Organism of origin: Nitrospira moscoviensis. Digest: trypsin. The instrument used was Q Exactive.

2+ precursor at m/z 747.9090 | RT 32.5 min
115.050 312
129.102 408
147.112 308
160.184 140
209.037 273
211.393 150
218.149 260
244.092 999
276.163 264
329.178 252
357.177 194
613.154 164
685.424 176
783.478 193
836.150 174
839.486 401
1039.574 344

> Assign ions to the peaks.
147.112 [y1 +K] | 218.149 [y2 +A] | 685.424 [y6] | 839.486 [y8 +GP] | 1039.574 [y10 +AE] | 115.050 [b2 +GG] | 244.092 [b3 +E] | 357.177 [b4 +I] | 129.102 [y1-H2O] | 329.178 [a4]

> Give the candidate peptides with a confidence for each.
GGEIVAEGPPKEIAK
Confidence in the match: 0.99
Next best: none

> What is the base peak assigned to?
m/z 244.092 is assigned as b3, that is, the first 3 residues (GGE), charge 1+.

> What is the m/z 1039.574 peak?
The peak at m/z 1039.574 is y10: the last 10 residues (AEGPPKEIAK), charge 1+.